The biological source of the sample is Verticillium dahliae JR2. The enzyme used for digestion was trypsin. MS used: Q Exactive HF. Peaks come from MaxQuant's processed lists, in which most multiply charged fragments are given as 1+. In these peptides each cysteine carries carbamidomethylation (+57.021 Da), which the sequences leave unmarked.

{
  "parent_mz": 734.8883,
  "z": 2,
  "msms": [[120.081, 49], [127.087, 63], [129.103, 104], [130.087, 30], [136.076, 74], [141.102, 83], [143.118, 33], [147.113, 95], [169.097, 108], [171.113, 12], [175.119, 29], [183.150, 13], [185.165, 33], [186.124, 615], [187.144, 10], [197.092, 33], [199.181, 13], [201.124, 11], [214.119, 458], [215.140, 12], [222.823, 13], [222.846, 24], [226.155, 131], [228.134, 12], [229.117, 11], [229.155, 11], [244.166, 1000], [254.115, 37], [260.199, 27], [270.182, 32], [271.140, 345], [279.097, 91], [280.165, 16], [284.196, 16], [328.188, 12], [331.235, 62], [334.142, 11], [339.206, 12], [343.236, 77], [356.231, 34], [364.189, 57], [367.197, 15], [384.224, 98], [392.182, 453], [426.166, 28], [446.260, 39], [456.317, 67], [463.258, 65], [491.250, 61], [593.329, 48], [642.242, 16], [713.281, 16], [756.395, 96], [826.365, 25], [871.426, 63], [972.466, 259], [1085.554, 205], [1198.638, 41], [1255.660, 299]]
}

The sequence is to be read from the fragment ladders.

The precursor's neutral mass is 1467.762 Da, given m/z 734.8883 and charge 2+.

Start at 19.018 (water plus a proton) and follow the y series from the C-terminus:
y1 147.113: +128.095 = K
y2 260.199: +113.086 = L/I
y3 331.235: +71.036 = A
y4 446.260: +115.025 = D
y5 593.329: +147.069 = F
y6 756.395: +163.066 = Y
y7 871.426: +115.031 = D
y8 972.466: +101.040 = T
y9 1085.554: +113.088 = L/I
y10 1198.638: +113.084 = L/I
y11 1255.660: +57.022 = G
Final y -> MH+: 213.11 = a mass that would fit G + R, or N + V

b series | from N-terminus | start H+ (1.007):
b2 214.119: +213.112 = a mass that would fit G + R, or N + V
b3 271.140: +57.021 = G
b4 384.224: +113.084 = L/I

Result: <gap 213.112>GLLTDYFDALK, incomplete where a mass is shown. L stands for leucine or isoleucine, which have the same mass.

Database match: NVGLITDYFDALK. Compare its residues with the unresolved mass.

- NV: calculated 213.111, observed 213.112
Calculated mass 1467.761 Da; observed 1467.762 Da.

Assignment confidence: 0.99
Assigned peaks: 120.08 (immonium F); 129.10 (y1-H2O+); 130.09 (y1-NH3+); 136.08 (immonium Y); 143.12 (internal GL-CO); 147.11 (y1+); 171.11 (internal GL); 186.12 (a2+); 187.14 (internal IT-CO); 197.09 (b2-NH3+); 214.12 (b2+); 215.14 (internal IT); 254.12 (b3-NH3+); 260.20 (y2+); 270.18 (internal VGL); 271.14 (b3+); 279.10 (internal DY); 284.20 (internal GLI); 331.24 (y3+); 334.14 (internal FDA); 356.23 (a4+); 367.20 (b4-NH3+); 384.22 (b4+); 426.17 (internal DYF); 446.26 (y4+); 593.33 (y5+); 756.40 (y6+); 871.43 (y7+); 972.47 (y8+); 1085.55 (y9+); 1198.64 (y10+); 1255.66 (y11+)